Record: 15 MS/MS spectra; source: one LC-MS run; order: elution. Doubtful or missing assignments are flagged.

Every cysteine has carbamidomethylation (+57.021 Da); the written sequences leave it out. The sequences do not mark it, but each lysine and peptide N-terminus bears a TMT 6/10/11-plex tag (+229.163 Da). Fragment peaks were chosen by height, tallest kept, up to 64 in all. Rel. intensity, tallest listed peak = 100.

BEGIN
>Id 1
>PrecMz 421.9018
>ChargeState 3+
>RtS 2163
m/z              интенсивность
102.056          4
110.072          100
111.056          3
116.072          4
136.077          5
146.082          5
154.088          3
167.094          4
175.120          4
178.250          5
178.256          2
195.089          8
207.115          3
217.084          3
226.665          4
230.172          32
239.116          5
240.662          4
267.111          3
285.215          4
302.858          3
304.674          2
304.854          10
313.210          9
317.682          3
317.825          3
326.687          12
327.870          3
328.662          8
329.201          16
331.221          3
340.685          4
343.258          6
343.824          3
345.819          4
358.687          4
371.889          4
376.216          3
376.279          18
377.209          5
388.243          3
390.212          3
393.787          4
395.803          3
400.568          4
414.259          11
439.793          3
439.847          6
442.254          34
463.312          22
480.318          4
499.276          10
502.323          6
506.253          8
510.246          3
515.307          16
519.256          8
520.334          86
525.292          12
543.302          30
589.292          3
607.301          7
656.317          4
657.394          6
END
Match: M[Oxidation]ETHGSK
Estimated confidence: 0.99
Alternatives: none close
Ion assignments:
- 102.056: imm E
- 110.072: imm H
- 167.094: internal-HG-CO
- 195.089: internal-HG
- 230.172: cleaved tag
- 239.116: internal-TH
- 329.201: y4++
- 376.279: y1
- 377.209: b1
- 400.568: parent-CH4SO+++
- 442.254: b2-CH4SO
- 463.312: y2
- 502.323: y3-H2O
- 506.253: b2
- 520.334: y3
- 543.302: b3-CH4SO
- 589.292: b3-H2O
- 607.301: b3
- 657.394: y4

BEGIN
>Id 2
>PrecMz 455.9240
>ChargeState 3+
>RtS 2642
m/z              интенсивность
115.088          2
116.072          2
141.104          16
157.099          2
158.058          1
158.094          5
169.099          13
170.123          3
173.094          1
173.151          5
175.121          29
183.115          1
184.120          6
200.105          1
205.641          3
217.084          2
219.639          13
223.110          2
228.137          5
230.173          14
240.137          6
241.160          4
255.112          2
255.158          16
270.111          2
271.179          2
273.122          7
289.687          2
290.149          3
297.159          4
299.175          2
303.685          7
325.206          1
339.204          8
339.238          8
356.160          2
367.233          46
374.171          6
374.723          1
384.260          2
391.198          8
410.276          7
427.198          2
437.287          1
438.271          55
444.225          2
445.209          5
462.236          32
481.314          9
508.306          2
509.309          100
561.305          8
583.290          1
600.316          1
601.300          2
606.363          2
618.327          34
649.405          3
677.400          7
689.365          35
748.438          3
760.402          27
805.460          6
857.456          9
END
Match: GRSFAGTGEVR
Estimated confidence: 0.99
Alternatives: none close
Ion assignments:
- 158.094: y1-NH3
- 175.121: y1
- 230.173: cleaved tag
- 339.204: b4++
- 374.723: b5++
- 462.236: y9++
- 561.305: y5
- 600.316: y6-H2O
- 601.300: y6-NH3
- 618.327: y6
- 649.405: a4
- 677.400: b4
- 689.365: y7
- 748.438: b5
- 805.460: b6

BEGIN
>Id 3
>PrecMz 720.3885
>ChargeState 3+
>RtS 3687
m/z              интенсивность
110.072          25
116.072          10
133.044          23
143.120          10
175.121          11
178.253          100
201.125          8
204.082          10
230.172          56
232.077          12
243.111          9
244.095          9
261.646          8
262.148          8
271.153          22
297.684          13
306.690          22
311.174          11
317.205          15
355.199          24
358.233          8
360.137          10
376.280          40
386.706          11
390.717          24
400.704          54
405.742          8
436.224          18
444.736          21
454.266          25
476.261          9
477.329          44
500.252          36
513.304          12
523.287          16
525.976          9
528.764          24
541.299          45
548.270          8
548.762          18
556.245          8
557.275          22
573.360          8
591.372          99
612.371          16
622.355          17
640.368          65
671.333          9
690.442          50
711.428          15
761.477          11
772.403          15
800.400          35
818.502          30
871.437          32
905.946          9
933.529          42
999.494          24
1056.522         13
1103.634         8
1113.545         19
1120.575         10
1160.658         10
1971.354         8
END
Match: SHSVCAQGGIN[Deamidated]GAVNTK
Estimated confidence: 0.99
Alternatives: none close
Ion assignments:
- 110.072: imm H
- 133.044: imm C(cam)
- 204.082: internal-CA-CO
- 230.172: cleaved tag
- 232.077: internal-CA
- 243.111: internal-QGG
- 244.095: internal-N[Deamidated]GA
- 262.148: b3-H2O++
- 271.153: b3++
- 317.205: b1
- 360.137: internal-CAQ
- 376.280: y1
- 400.704: b5++
- 436.224: b6++
- 454.266: b2
- 477.329: y2
- 500.252: b7++
- 513.304: a3
- 523.287: b3-H2O
- 528.764: b8++
- 541.299: b3
- 548.270: b9-H2O++
- 548.762: b9-NH3++
- 557.275: b9++
- 573.360: y3-H2O
- 591.372: y3
- 612.371: a4
- 622.355: b4-H2O
- 640.368: b4
- 671.333: b11++
- 690.442: y4
- 761.477: y5
- 772.403: a5
- 800.400: b5
- 818.502: y6
- 871.437: b6
- 933.529: y7
- 999.494: b7
- 1056.522: b8
- 1103.634: y9
- 1113.545: b9
- 1160.658: y10

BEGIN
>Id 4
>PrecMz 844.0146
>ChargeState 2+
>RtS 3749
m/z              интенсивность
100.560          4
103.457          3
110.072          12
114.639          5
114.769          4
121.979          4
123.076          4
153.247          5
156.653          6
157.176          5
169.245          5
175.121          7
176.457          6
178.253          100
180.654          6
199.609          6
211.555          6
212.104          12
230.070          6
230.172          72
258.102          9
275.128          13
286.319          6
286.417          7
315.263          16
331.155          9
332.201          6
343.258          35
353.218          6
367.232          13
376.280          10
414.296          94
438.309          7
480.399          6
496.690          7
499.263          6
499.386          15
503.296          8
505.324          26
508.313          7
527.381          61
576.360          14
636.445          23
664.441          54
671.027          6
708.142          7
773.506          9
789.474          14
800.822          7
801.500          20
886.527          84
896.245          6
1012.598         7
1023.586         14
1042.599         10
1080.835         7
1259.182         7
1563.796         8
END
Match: IAIHHPNVAEK
Estimated confidence: 0.99
Alternatives: none close
Ion assignments:
- 110.072: imm H
- 212.104: internal-PN
- 230.172: cleaved tag
- 275.128: internal-HH
- 315.263: a1
- 343.258: b1
- 376.280: y1
- 414.296: b2
- 499.386: a3
- 503.296: y7-H2O++
- 505.324: y2
- 527.381: b3
- 576.360: y3
- 636.445: a4
- 664.441: b4
- 773.506: a5
- 789.474: y5
- 801.500: b5
- 886.527: y6
- 1012.598: b7
- 1023.586: y7

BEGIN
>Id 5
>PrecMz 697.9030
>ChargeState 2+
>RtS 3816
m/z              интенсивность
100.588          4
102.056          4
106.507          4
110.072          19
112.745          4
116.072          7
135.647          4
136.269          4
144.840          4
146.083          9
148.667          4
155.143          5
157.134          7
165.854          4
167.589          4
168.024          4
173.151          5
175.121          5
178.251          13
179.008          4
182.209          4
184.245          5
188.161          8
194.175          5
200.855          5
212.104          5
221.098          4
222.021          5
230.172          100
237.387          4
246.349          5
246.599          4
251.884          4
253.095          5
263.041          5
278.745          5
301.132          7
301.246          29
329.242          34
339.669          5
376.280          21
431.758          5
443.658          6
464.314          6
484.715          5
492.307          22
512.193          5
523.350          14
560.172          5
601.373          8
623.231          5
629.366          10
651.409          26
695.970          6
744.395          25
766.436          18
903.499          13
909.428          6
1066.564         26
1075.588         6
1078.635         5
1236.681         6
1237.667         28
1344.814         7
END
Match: VYHDQFK
Estimated confidence: 0.99
Alternatives: none close
Ion assignments:
- 110.072: imm H
- 230.172: cleaved tag
- 253.095: internal-HD
- 301.132: internal-YH
- 301.246: a1
- 329.242: b1
- 376.280: y1
- 464.314: a2
- 492.307: b2
- 523.350: y2
- 601.373: a3
- 629.366: b3
- 651.409: y3
- 744.395: b4
- 766.436: y4
- 903.499: y5
- 1066.564: y6

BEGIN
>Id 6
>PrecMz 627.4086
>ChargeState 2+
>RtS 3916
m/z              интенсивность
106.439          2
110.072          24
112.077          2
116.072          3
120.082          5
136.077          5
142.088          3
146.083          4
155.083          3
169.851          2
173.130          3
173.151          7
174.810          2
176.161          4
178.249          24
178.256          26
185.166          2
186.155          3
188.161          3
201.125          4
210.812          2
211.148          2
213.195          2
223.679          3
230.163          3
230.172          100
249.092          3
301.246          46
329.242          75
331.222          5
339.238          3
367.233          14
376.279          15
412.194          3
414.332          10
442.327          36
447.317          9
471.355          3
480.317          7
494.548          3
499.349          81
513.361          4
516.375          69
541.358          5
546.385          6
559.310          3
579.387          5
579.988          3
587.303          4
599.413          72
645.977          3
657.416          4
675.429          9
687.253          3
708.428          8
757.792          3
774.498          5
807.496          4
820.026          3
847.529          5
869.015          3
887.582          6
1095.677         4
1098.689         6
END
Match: HLVEVAK
Estimated confidence: 0.90
Alternatives: none close
Ion assignments:
- 110.072: imm H
- 230.172: cleaved tag
- 339.238: a1
- 367.233: b1
- 376.279: y1
- 447.317: y2
- 480.317: b2
- 546.385: y3
- 579.387: b3
- 657.416: y4-H2O
- 675.429: y4
- 708.428: b4
- 774.498: y5
- 807.496: b5
- 887.582: y6

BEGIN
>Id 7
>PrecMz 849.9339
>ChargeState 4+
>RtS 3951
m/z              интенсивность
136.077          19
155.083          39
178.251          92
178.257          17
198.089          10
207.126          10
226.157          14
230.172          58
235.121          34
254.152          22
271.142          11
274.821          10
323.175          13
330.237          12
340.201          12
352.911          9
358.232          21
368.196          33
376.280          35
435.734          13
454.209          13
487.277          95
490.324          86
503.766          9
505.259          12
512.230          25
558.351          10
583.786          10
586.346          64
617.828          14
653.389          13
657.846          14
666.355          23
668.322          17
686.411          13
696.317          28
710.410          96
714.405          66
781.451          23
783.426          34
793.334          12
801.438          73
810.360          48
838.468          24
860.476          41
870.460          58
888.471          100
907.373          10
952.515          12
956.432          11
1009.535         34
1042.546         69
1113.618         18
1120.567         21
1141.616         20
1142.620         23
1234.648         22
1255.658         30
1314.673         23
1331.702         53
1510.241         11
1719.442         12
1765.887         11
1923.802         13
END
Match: QEVQSSPGVNPGGSPHYNPPQGNGAGYNK picked at isotope +1
Estimated confidence: 0.98
Alternatives: none close
Ion assignments:
- 136.077: imm Y
- 155.083: internal-PG
- 207.126: internal-PH-CO
- 230.172: cleaved tag
- 235.121: internal-PH
- 254.152: internal-PGV
- 271.142: internal-GVN
- 323.175: internal-PPQ
- 330.237: a1
- 358.232: b1
- 368.196: internal-PGVN
- 376.280: y1
- 454.209: internal-PQGNG
- 487.277: b2
- 490.324: y2
- 512.230: internal-PHYN
- 558.351: a3
- 586.346: b3
- 617.828: y10++
- 653.389: y3
- 657.846: y11-NH3++
- 666.355: y11++
- 686.411: a4
- 710.410: y4
- 714.405: b4
- 781.451: y5
- 783.426: b5-H2O
- 801.438: b5
- 838.468: y6
- 860.476: a6
- 870.460: b6-H2O
- 888.471: b6
- 952.515: y7
- 1009.535: y8
- 1042.546: b8
- 1113.618: a9
- 1120.567: y9-NH3
- 1141.616: b9
- 1142.620: b9 iso1
- 1234.648: y10
- 1255.658: b10
- 1314.673: y11-NH3
- 1331.702: y11

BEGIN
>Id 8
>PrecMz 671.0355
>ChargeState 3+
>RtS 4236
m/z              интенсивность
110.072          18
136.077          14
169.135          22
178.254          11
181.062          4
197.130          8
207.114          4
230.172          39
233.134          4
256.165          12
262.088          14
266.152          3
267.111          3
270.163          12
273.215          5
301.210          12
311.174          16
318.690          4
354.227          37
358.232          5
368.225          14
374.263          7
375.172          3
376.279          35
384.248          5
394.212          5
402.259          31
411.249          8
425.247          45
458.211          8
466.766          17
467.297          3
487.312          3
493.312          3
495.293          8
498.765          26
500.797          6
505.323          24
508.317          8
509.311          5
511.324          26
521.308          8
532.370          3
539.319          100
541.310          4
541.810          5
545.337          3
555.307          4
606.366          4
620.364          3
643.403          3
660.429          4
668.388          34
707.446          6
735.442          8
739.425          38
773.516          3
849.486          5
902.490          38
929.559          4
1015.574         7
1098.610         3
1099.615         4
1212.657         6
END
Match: ATHPVNM[Oxidation]IYAYEK
Estimated confidence: 0.99
Alternatives: none close
Ion assignments:
- 110.072: imm H
- 136.077: imm Y
- 169.135: internal-PV-CO
- 197.130: internal-PV
- 230.172: cleaved tag
- 262.088: internal-NM[Oxidation]
- 270.163: b3++
- 273.215: a1
- 301.210: b1
- 311.174: internal-PVN
- 318.690: b4++
- 368.225: b5++
- 374.263: a2
- 375.172: internal-NM[Oxidation]I
- 376.279: y1
- 384.248: b2-H2O
- 402.259: b2
- 425.247: b6++
- 458.211: internal-PVNM[Oxidation]
- 487.312: y2-H2O
- 498.765: b7++
- 505.323: y2
- 511.324: a3
- 521.308: b3-H2O
- 539.319: b3
- 555.307: b8++
- 668.388: y3
- 707.446: a5
- 735.442: b5
- 739.425: y4
- 849.486: b6
- 902.490: y5
- 1015.574: y6
- 1098.610: y7-CH4SO
- 1212.657: y8-CH4SO

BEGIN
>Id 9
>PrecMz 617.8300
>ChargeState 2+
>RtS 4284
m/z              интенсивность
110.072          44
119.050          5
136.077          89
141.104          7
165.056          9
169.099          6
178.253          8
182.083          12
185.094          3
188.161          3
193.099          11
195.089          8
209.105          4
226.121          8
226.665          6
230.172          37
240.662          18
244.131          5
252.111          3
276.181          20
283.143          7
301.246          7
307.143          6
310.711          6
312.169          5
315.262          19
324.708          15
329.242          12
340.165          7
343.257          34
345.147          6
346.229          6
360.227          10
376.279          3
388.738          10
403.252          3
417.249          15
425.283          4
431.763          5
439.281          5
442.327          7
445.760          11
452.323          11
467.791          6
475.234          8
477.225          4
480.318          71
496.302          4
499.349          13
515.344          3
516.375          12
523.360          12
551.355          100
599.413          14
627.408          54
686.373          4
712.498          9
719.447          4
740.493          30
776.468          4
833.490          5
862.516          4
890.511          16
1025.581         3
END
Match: IHAPAGGGYY
Estimated confidence: 0.99
Alternatives: none close
Ion assignments:
- 110.072: imm H
- 136.077: imm Y
- 141.104: internal-AP-CO
- 169.099: internal-AP
- 182.083: y1
- 209.105: internal-HA
- 226.121: internal-PAG
- 230.172: cleaved tag
- 283.143: internal-PAGG
- 315.262: a1
- 340.165: internal-PAGGG
- 343.257: b1
- 345.147: y2
- 360.227: b5++
- 388.738: b6++
- 417.249: b7++
- 445.760: b8++
- 452.323: a2
- 480.318: b2
- 523.360: a3
- 551.355: b3
- 719.447: b5
- 776.468: b6
- 833.490: b7
- 862.516: a8
- 890.511: b8

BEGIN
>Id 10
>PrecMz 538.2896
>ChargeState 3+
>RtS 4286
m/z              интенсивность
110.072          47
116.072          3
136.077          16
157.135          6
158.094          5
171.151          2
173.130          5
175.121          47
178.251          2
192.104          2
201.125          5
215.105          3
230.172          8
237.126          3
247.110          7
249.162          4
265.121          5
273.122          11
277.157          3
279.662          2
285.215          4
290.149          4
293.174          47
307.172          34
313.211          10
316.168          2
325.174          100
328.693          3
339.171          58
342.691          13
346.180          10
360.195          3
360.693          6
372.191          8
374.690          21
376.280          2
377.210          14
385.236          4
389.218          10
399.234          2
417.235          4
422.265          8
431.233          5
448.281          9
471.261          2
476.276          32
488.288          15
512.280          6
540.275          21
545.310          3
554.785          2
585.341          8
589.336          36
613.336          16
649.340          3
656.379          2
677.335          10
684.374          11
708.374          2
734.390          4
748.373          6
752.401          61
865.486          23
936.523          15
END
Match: M[Oxidation]YHAIYTVVDR
Estimated confidence: 0.99
Alternatives: none close
Ion assignments:
- 110.072: imm H
- 136.077: imm Y
- 158.094: y1-NH3
- 173.130: internal-TV-CO
- 175.121: y1
- 201.125: internal-TV
- 215.105: internal-VD
- 230.172: cleaved tag
- 237.126: internal-YT-CO
- 247.110: internal-YT-H2O
- 249.162: internal-IY-CO
- 265.121: internal-YT
- 273.122: y2-NH3
- 277.157: internal-IY
- 290.149: y2
- 339.171: b3++
- 372.191: y3-NH3
- 374.690: b4++
- 377.210: b1
- 389.218: y3
- 431.233: b5++
- 471.261: y4-NH3
- 476.276: b2-CH4SO
- 488.288: y4
- 512.280: a2
- 540.275: b2
- 589.336: y5
- 613.336: b3-CH4SO
- 649.340: a3
- 677.335: b3
- 684.374: b4-CH4SO
- 734.390: y6-H2O
- 748.373: b4
- 752.401: y6
- 865.486: y7
- 936.523: y8

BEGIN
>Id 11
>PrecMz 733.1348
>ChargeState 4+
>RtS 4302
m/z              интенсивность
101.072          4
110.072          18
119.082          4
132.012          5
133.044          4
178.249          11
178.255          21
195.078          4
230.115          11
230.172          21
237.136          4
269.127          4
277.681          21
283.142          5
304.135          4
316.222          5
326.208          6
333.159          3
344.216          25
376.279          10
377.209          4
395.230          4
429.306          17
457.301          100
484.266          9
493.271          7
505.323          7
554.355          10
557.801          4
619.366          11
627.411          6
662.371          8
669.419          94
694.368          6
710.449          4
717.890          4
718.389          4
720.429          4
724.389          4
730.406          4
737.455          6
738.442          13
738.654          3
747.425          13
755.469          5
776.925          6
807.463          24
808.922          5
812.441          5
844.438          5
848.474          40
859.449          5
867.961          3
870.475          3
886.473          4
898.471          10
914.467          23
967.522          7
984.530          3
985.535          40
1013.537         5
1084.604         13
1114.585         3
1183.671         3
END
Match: no confident match

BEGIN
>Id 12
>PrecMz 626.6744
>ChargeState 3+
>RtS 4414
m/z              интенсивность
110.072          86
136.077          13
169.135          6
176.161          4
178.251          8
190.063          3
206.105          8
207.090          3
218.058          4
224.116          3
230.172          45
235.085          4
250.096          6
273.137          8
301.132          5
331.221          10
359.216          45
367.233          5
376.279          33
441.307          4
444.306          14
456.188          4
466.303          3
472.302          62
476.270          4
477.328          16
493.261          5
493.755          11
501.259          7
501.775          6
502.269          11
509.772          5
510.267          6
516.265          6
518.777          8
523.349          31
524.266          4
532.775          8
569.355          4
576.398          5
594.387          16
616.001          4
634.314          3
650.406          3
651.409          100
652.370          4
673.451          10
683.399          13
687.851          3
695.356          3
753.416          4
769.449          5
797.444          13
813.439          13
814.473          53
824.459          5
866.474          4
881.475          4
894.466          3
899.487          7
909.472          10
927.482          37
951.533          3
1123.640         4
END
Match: unknown

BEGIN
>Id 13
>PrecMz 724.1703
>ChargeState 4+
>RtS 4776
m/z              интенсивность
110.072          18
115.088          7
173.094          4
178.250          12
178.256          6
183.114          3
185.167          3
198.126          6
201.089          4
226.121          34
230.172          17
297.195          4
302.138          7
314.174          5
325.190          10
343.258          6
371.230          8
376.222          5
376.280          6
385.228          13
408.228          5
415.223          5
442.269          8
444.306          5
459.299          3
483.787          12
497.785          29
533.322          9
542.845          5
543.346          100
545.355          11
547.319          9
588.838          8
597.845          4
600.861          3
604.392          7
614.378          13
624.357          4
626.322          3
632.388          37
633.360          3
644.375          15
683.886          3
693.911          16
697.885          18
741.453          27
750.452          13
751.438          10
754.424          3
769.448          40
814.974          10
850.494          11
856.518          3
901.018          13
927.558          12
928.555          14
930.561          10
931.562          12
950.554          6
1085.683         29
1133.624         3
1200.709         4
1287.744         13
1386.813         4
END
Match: LTTSHPQVTAELVSDPAD[Dehydrated]SKK
Estimated confidence: 0.60
Alternatives: LTTSHPQVTAELVSDPADS[Dehydrated]KK (prob. 0.25)
Ion assignments, assuming the first:
- 110.072: imm H
- 173.094: internal-TA
- 198.126: internal-PQ-CO
- 201.089: internal-AE
- 226.121: internal-PQ
- 230.172: cleaved tag
- 302.138: internal-TAE
- 314.174: internal-AEL
- 325.190: internal-PQV
- 343.258: b1
- 376.222: b5-H2O++
- 376.280: y1
- 385.228: b5++
- 415.223: internal-TAEL
- 444.306: b2
- 459.299: y4++
- 497.785: b7++
- 543.346: y6++
- 545.355: b3
- 547.319: b8++
- 588.838: b9-H2O++
- 597.845: b9++
- 600.861: y7++
- 604.392: a4
- 614.378: b4-H2O
- 624.357: b10-H2O++
- 626.322: internal-PQVTAE
- 632.388: b4
- 633.360: b10++
- 644.375: y8++
- 693.911: y9++
- 697.885: b11++
- 741.453: y10-H2O++
- 750.452: y10++
- 751.438: b5-H2O
- 754.424: b12++
- 769.448: b5
- 814.974: y11++
- 850.494: y12++
- 901.018: y13++
- 950.554: y14++
- 1085.683: y6
- 1200.709: y7
- 1287.744: y8
- 1386.813: y9

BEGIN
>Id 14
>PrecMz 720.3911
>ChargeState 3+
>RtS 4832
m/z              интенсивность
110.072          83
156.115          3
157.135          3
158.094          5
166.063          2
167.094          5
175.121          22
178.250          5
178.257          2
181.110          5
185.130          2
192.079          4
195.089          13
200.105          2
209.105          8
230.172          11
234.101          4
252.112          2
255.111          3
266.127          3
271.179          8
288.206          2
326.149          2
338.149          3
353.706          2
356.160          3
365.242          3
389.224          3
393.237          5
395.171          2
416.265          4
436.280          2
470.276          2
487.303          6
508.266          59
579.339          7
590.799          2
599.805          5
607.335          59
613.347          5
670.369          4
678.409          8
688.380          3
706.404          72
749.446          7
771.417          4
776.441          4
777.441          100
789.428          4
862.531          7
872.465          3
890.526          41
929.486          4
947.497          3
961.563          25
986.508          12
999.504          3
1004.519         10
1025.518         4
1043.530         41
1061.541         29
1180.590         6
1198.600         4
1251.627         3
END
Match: none found

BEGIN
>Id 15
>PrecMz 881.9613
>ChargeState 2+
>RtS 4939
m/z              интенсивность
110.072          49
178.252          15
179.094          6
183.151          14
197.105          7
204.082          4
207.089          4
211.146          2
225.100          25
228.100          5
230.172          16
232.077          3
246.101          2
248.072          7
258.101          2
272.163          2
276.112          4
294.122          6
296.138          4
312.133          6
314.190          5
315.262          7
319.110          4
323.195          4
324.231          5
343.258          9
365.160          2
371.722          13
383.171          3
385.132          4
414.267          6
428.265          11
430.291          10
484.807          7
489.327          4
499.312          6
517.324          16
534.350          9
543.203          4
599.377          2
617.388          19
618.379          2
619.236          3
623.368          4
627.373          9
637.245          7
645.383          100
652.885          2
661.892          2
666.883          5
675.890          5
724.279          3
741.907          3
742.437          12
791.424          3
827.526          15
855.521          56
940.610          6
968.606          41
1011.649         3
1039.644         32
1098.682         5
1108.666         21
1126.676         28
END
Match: LSSQPILASHSCAY
Estimated confidence: 0.99
Alternatives: none close
Ion assignments:
- 110.072: imm H
- 183.151: internal-PI-CO
- 197.105: internal-SH-CO
- 204.082: internal-CA-CO
- 207.089: internal-SH-H2O
- 211.146: internal-PI
- 225.100: internal-SH
- 230.172: cleaved tag
- 232.077: internal-CA
- 248.072: internal-SC
- 272.163: internal-LAS
- 294.122: internal-SHS-H2O
- 296.138: internal-ASH
- 312.133: internal-SHS
- 315.262: a1
- 319.110: internal-SCA
- 324.231: internal-PIL
- 343.258: b1
- 383.171: internal-ASHS
- 385.132: internal-HSC
- 430.291: b2
- 489.327: a3
- 499.312: b3-H2O
- 517.324: b3
- 617.388: a4
- 619.236: y5-H2O
- 623.368: b10-H2O++
- 627.373: b4-H2O
- 637.245: y5
- 645.383: b4
- 666.883: b11-H2O++
- 675.890: b11++
- 724.279: y6
- 742.437: b5
- 791.424: b13++
- 827.526: a6
- 855.521: b6
- 940.610: a7
- 968.606: b7
- 1011.649: a8
- 1039.644: b8
- 1098.682: a9
- 1108.666: b9-H2O
- 1126.676: b9

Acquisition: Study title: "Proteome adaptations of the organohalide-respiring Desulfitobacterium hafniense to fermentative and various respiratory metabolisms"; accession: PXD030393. organism=Desulfitobacterium hafniense DCB-2. The sample: strain: DCB-2; material: cells; extract: OFF-Gel peptide fraction; fraction: 09. The protease used was trypsin. Run on Orbitrap Fusion Lumos, fragmented with HCD.